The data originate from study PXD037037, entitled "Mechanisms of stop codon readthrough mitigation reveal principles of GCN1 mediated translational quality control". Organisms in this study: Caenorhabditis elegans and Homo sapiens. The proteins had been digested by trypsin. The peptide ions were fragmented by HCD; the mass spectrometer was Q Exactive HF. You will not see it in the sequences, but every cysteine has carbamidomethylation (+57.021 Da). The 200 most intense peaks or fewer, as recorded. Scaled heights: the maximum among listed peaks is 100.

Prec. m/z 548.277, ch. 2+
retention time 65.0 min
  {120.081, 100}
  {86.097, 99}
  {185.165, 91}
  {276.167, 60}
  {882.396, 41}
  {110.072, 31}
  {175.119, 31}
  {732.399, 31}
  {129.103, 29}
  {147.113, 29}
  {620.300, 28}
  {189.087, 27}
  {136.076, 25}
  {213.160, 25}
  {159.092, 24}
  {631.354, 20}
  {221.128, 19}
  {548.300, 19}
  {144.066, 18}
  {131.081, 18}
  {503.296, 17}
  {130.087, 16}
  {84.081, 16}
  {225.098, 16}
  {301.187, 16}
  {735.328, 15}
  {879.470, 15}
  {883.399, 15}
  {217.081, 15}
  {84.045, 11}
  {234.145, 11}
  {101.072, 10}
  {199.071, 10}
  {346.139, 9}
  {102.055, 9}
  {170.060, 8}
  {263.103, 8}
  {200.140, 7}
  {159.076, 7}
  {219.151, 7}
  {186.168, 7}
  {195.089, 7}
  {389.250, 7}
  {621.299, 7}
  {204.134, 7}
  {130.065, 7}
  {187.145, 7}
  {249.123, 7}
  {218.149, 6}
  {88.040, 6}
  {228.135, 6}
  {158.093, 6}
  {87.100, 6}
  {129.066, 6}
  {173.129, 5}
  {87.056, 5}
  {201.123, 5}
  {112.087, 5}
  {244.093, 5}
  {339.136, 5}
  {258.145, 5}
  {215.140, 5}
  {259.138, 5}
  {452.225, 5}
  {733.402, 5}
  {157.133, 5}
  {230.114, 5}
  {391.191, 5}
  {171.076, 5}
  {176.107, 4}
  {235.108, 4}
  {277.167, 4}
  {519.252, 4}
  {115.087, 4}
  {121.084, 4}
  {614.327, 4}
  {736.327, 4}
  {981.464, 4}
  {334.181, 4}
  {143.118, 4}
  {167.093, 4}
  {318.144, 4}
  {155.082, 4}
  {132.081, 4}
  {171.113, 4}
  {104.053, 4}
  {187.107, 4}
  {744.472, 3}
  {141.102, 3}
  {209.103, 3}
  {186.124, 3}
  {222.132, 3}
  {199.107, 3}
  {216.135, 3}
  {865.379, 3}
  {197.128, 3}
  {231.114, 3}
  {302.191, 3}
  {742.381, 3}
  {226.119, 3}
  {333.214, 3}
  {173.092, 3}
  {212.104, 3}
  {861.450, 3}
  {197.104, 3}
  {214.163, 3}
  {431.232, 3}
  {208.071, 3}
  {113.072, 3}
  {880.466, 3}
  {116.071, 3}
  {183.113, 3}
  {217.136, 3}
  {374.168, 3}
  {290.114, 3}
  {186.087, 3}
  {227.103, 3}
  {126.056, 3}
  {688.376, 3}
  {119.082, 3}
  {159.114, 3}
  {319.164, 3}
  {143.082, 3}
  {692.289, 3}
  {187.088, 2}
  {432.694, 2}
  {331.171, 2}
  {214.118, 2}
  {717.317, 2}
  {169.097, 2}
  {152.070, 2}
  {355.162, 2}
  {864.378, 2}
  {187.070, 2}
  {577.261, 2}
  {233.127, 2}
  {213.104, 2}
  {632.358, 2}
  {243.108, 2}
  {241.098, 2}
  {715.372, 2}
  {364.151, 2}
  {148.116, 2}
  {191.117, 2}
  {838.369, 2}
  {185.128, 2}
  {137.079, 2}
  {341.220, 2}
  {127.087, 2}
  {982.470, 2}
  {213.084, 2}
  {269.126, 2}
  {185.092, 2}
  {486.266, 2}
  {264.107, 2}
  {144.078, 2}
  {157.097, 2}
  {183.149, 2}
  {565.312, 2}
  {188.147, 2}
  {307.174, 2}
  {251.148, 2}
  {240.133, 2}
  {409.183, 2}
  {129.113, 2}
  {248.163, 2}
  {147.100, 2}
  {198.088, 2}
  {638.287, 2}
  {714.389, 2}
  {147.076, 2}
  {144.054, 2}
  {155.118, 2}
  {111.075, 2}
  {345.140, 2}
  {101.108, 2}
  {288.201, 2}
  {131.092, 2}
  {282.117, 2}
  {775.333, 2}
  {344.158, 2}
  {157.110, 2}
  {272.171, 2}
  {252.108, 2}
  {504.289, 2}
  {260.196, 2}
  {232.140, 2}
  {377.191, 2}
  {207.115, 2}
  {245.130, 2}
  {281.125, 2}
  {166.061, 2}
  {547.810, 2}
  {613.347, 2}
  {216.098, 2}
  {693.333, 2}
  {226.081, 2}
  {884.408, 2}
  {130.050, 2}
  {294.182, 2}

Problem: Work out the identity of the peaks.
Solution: 175.12 -> y1 +R, 276.17 -> y2 +T, 389.25 -> y3 +L, 503.30 -> y4 +N, 631.35 -> y5 +Q, 732.40 -> y6 +T, 879.47 -> y7 +F, 217.08 -> b2 +DT, 364.15 -> b3 +F, 157.11 -> y1-18, 158.09 -> y1-17, 259.14 -> y2-17, 486.27 -> y4-17, 613.35 -> y5-18, 614.33 -> y5-17, 307.17 -> y5-18^2, 714.39 -> y6-18, 715.37 -> y6-17, 861.45 -> y7-18, 431.23 -> y7-18^2, 199.07 -> b2-18, 346.14 -> b3-18, 88.04 -> a1, 189.09 -> a2, 344.16 -> int. TQN, 84.05 -> Imm-Q-17, 86.10 -> Imm-L/I, 87.06 -> Imm-N, 101.07 -> Imm-Q, 112.09 -> Imm-R-17, 120.08 -> Imm-F, 129.11 -> Imm-R, 87.10 -> Imm-L/I M+1, 121.08 -> Imm-F M+1, 277.17 -> y2 M+1, 632.36 -> y5 M+1, 733.40 -> y6 M+1, 880.47 -> y7 M+1

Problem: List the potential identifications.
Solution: DTFTQNLTR
Posterior probability: 99%

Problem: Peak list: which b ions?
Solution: b2 and b3.